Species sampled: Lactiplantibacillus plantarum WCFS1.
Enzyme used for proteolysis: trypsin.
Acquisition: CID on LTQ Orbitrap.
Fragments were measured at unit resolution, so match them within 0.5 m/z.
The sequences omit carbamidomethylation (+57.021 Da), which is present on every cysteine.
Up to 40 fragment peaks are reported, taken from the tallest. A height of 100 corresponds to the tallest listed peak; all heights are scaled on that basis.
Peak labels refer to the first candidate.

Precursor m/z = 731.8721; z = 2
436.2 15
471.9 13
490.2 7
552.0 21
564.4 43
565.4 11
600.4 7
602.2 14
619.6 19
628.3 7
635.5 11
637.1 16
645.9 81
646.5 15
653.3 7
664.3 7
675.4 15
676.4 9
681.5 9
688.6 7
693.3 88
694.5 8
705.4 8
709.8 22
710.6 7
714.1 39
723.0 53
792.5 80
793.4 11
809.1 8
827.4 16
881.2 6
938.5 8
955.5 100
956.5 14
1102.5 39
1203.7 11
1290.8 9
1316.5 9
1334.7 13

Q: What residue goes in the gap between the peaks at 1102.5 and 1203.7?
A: The peaks are 101.2 apart, matching threonine (T) with residue mass 101.0.

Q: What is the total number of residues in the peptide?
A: Residue count: 12.

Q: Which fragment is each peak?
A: 490.2: b5-H2O, 552.0: y8 2+, 564.4: y4, 565.4: y4 M+1, 602.2: y9 2+, 637.1: y10-H2O 2+, 645.9: y10 2+, 653.3: b6-H2O, 675.4: y5-H2O, 676.4: y5-H2O M+1, 681.5: y11 2+, 693.3: y5, 723.0: precursor-H2O 2+, 792.5: y6, 793.4: y6 M+1, 938.5: y7-NH3, 955.5: y7, 956.5: y7 M+1, 1102.5: y8, 1203.7: y9, 1290.8: y10, 1316.5: b11

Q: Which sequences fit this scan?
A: TASTFYVEFNRK
Conf.: very high, 99%

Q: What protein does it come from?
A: Oligopeptide ABC transporter, substrate binding protein (oppA, F9UN51), residues 287 to 298.

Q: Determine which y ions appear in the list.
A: y4, y5, y6, y7, y8, y9, y10 and y11.

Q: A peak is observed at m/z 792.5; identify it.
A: The ion at m/z 792.5 is y6, corresponding to the last 6 residues (VEFNRK), charge 1+.